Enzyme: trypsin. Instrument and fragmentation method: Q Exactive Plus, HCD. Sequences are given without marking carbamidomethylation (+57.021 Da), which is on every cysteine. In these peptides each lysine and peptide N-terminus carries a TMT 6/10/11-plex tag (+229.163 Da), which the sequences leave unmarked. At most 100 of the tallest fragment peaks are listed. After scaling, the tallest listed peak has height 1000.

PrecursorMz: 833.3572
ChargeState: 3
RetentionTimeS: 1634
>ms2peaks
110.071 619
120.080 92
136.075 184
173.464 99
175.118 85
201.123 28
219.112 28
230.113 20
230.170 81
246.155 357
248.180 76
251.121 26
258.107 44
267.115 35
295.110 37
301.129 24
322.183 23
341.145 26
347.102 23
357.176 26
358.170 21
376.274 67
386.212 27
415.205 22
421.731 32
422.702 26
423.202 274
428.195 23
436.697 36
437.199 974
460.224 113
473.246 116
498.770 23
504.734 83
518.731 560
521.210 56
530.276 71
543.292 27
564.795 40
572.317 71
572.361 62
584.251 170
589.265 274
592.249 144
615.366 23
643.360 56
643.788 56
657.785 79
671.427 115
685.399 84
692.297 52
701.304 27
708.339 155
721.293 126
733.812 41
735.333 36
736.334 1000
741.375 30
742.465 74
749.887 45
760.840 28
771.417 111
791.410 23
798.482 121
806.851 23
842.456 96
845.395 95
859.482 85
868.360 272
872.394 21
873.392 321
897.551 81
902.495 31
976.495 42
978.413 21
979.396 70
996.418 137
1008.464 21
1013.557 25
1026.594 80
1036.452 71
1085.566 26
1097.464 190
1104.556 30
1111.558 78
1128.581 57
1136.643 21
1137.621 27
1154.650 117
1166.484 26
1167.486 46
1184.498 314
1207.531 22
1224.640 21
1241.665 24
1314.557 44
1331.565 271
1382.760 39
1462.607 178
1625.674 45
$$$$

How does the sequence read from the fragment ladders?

Taking the precursor at m/z 833.3572 with its charge of 3+, we get a neutral mass of 2497.050 Da.

From a start of water plus a proton (19.018), the y ions read from the C-terminal end:
y1 175.118: +156.100 = R
y2 246.155: +71.037 = A
y4 521.210: +275.055 = maybe C(+57.02) + D; order not shown
y5 592.249: +71.039 = A
y6 721.293: +129.044 = E
y7 868.360: +147.067 = F
y8 996.418: +128.058 = Q
y9 1097.464: +101.046 = T
y10 1184.498: +87.034 = S
y11 1331.565: +147.067 = F
y12 1462.607: +131.042 = M
y13 1625.674: +163.067 = Y
The gap from the last y ion to the whole peptide (MH+) is 872.38, which corresponds to a gap (residues unknown)

Starting from a proton (1.007), the b series reads from the N-terminus:
b2 460.224: +459.217 = a gap consistent with D + D, after taking off the terminal +229.16
b3 589.265: +129.041 = E
b4 736.334: +147.069 = F
b5 873.392: +137.058 = H
b6 1036.452: +163.060 = Y
b7 1167.486: +131.034 = M
b8 1314.557: +147.071 = F

Partial sequence: <459.217>EFHYMFSTQFEA<275.055>AR.

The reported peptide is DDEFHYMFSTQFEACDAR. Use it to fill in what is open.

[+229.1629]-DD weighs 459.217, for the gap of 459.217.
C[+57.0215]D weighs 275.058, for the gap of 275.055.
Calculated mass 2497.052 Da; observed 2497.050 Da.

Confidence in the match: 99%
Marked peaks: 736.334 = b4 | 437.199 = b5²⁺ | 110.071 = immonium H | 518.731 = b6²⁺ | 246.155 = y2 | 873.392 = b5 | 1184.498 = y10 | 589.265 = b3 | 868.360 = y7 | 1331.565 = y11 | 1097.464 = y9 | 136.075 = immonium Y | 1462.607 = y12 | 584.251 = b7²⁺ | 708.339 = a4 | 592.249 = y5 | 996.418 = y8 | 721.293 = y6 | 460.224 = b2 | 845.395 = a5 | 120.080 = immonium F | 175.118 = y1 | 230.170 = cleaved tag | 657.785 = b8²⁺ | 1036.452 = b6 | 979.396 = y8-NH3 | 521.210 = y4 | 692.297 = b9-H2O²⁺ | 1167.486 = b7 | 1625.674 = y13 | 1314.557 = b8 | 295.110 = internal YM | 267.115 = internal YM-CO | 701.304 = b9²⁺ | 1166.484 = y10-H2O | 301.129 = internal HY | 806.851 = b11-H2O²⁺ | 347.102 = internal ACD | 428.195 = b5-H2O²⁺ | 1008.464 = a6 | 978.413 = y8-H2O | 230.113 = internal TQ